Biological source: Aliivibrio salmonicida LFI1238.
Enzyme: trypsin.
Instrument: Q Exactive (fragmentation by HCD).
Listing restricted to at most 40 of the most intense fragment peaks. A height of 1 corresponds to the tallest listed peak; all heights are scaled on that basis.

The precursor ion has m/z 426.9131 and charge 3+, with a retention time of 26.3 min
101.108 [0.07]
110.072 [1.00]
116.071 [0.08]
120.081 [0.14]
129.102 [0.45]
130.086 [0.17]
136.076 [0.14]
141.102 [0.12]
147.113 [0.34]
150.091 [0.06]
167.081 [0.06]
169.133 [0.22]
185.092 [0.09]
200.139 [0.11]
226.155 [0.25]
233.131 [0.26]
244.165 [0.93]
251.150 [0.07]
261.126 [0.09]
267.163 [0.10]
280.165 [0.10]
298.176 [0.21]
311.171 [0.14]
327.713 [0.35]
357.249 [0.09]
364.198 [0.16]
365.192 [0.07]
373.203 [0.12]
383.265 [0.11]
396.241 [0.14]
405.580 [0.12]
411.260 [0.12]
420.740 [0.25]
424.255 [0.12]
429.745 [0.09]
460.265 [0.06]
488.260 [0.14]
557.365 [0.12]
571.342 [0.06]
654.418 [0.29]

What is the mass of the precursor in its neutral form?
The neutral mass is 1277.717 Da, from (m/z − 1.00728) × 3.

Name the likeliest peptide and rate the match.
1. M[Oxidation]LNIHPSLLPK - very high

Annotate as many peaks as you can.
y1	147.11
y2	244.17
y3	357.25
y5	557.37
y6	654.42
y6^2+	327.71
y7^2+	396.24
b2	261.13
y1-H2O	129.10
y1-NH3	130.09
y2-H2O	226.16
b3-CH4SO	311.17
b4-CH4SO	424.26
a2	233.13
precursor-CH4SO^3+	405.58
internal PS-H2O	167.08
internal PS	185.09
internal IH	251.15
internal PSL-H2O	280.17
internal PSL	298.18
internal NIH	365.19
internal PSLL	411.26
K immonium	101.11
H immonium	110.07

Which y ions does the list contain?
y1, y2, y3, y5, y6 and y7.

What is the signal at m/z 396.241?
m/z 396.241, ion y7^2+, the last 7 residues (HPSLLPK), charge 2+.

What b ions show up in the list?
b2.